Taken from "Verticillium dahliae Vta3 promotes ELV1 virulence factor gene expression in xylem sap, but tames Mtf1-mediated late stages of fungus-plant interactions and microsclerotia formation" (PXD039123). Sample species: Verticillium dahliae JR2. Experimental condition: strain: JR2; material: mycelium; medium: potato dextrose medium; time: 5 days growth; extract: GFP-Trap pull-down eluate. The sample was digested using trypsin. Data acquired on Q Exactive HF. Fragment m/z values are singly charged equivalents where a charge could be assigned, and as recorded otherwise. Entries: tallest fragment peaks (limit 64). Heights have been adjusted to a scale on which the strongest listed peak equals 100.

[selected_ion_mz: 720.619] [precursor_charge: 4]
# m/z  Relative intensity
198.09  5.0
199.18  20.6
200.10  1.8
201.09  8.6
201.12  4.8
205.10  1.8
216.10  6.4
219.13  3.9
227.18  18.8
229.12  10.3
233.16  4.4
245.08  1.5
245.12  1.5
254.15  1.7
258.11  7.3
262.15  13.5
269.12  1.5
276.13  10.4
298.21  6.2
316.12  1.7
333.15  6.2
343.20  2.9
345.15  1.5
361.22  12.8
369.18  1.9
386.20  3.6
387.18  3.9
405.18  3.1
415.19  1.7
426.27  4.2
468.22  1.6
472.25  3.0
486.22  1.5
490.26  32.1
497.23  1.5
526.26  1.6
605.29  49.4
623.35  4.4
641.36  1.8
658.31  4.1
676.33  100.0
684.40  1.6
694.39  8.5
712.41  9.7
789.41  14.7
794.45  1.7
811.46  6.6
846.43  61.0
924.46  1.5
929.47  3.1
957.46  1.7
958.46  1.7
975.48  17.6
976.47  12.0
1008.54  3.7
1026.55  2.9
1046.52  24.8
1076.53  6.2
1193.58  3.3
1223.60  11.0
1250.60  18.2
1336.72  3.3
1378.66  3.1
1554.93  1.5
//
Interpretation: LLAQGGTAVGTGINTFQGFAEGIADEVSR - 99%
Explained intensity: 87%; Backbone bonds with an ion: 18 of 28; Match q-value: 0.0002; Source protein: fumarate hydratase (BJF96_g5367, A0A2J8D115); Organism: Verticillium dahliae; Stretches of unproven order: G5-T7, A8-V9, G10-G12, I13-F16, S28-R29
Assigned peaks:
- y6, 676.33
- y8, 846.43
- y5, 605.29
- y4, 490.26
- y10, 1046.52
- a2, 199.18
- b2, 227.18
- y12, 1250.60
- y9, 975.48
- y7, 789.41
- y2, 262.15
- y3, 361.22
- FQ internal, 276.13
- EV internal, 229.12
- AE internal, 201.09
- b8-H2O, 694.39
- AEG internal, 258.11
- b9, 811.46
- NT internal, 216.10
- b3, 298.21
- FQG internal, 333.15
- NT-H2O internal, 198.09
- EV-CO internal, 201.12
- b7-H2O, 623.35
- b4, 426.27
- y6-H2O, 658.31
- b12-H2O, 1008.54
- y7-H2O++, 386.20
- y11, 1193.58
- b15-H2O, 1336.72
- y13, 1378.66
- GFAE internal, 405.18
- y4-H2O, 472.25
- b12, 1026.55
- GF internal, 205.10
- AQ internal, 200.10
- b7, 641.36
- b9-NH3, 794.45
- y9-H2O 13C, 958.46
- y9-H2O, 957.46
- DE internal, 245.08
- y2-NH3, 245.12